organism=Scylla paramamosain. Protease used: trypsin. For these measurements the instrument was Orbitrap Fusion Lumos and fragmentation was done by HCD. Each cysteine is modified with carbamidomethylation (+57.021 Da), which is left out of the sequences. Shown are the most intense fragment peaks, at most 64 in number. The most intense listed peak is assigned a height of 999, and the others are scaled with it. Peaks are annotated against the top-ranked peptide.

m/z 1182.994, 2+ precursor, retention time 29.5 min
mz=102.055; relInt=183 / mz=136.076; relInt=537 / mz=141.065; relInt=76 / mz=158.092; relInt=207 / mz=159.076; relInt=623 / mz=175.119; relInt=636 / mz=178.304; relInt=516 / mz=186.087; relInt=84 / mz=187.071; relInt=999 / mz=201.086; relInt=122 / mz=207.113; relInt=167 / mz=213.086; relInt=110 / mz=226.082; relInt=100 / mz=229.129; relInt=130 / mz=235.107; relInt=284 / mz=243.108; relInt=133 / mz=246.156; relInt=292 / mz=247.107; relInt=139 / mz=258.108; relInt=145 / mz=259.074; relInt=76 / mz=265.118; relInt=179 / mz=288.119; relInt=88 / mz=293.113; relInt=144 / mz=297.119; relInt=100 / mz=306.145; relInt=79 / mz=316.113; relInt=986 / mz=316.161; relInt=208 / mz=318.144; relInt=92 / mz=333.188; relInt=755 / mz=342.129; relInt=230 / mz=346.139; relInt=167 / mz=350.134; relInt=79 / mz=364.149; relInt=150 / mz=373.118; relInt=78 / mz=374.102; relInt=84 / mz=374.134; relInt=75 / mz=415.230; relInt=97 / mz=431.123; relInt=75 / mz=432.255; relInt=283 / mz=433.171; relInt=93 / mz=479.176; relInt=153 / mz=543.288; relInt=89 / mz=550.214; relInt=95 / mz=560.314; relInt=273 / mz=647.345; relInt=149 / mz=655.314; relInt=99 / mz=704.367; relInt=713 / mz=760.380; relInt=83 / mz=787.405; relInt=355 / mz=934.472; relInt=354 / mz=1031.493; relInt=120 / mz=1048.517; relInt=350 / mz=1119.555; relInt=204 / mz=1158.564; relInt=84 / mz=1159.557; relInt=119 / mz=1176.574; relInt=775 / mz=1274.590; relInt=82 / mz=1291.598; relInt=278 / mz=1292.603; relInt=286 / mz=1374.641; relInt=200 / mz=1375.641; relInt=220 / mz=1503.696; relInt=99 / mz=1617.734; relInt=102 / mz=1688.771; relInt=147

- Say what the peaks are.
  y1 at 175.119 | y2 at 246.156 | y3 at 333.188 | y4 at 432.255 | y5 at 560.314 | y6 at 647.345 | y7 at 704.367 | b2 at 187.071 | b3 at 316.113 | b4 at 479.176 | b5 at 550.214 | y1-NH3 at 158.092 | y2-NH3 at 229.129 | y3-NH3 at 316.161 | y4-NH3 at 415.230 | y5-NH3 at 543.288 | y8-CH4SO at 787.405 | y9-CH4SO at 934.472 | y10-CH4SO at 1048.517 | y11-CH4SO at 1119.555 | y12-CH4SO at 1176.574 | y13-CH4SO at 1291.598 | a2 at 159.076 | a3 at 288.119 | internal AN at 186.087 | internal AE at 201.086 | internal YA-CO at 207.113 | internal YA at 235.107 | internal NQ at 243.108 | internal EY-CO at 265.118 | internal EY at 293.113 | internal YAA at 306.145 | internal AEY-H2O at 346.139 | internal AEY at 364.149 | immonium E at 102.055 | immonium Y at 136.076 | y13-CH4SO M+1 at 1292.603

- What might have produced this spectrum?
  DAEYAANQM[Oxidation]DGANFM[Oxidation]GSQVSAR
P(correct): 99%
Not ruled out: nothing close

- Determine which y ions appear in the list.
  y1, y2, y3, y4, y5, y6 and y7.

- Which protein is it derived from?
  RRM domain-containing protein (O3P69_000744, A0AAW0US03), residues 61 to 82.

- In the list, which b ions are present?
  b2, b3, b4 and b5.